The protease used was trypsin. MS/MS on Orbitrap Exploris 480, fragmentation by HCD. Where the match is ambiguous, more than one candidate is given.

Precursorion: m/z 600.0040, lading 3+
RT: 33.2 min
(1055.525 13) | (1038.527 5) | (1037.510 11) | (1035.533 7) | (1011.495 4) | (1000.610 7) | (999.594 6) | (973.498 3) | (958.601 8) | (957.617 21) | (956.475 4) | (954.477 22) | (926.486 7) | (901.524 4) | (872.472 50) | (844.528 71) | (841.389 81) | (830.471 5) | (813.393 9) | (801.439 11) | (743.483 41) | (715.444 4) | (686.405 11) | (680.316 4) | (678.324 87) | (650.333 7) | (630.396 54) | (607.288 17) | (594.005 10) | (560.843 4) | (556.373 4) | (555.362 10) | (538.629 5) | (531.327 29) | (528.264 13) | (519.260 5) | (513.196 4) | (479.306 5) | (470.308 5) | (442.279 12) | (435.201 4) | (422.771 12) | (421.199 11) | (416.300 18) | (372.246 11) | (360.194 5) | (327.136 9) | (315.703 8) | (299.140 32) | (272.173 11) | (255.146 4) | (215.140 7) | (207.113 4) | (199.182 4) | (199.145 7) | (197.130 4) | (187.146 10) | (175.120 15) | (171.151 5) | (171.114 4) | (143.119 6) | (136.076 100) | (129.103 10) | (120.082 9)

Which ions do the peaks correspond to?
imm Y 136.076, b(6) 678.324, b(7) 841.389, y(7) 844.528, y(5) 630.396, y(6) 743.483, y(4) 531.327, b(8) 954.477, y(8) 957.617, y(3) 416.300, b(5) 607.288, y(1) 175.120, b(9) 1055.525, b(9)^2+ 528.264, y(7)^2+ 422.771, y(6)^2+ 372.246, b(7)^2+ 421.199, b(9)-H2O 1037.510, int LT-CO 187.146, precursor-H2O^3+ 594.005, a(7) 813.393, y(5)^2+ 315.703, int LT 215.140, a(6) 650.333, b(9)-H2O^2+ 519.260, y(8)-H2O^2+ 470.308, y(8)^2+ 479.306, b(3) 435.201, y(9)^2+ 560.843, int LT-H2O 197.130

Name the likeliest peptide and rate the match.
RYDTAAYLTLVDKLR
Match probability: 0.99

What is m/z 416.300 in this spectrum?
Ion y(3) is the peak at m/z 416.300: the last 3 residues (KLR), charge 1+.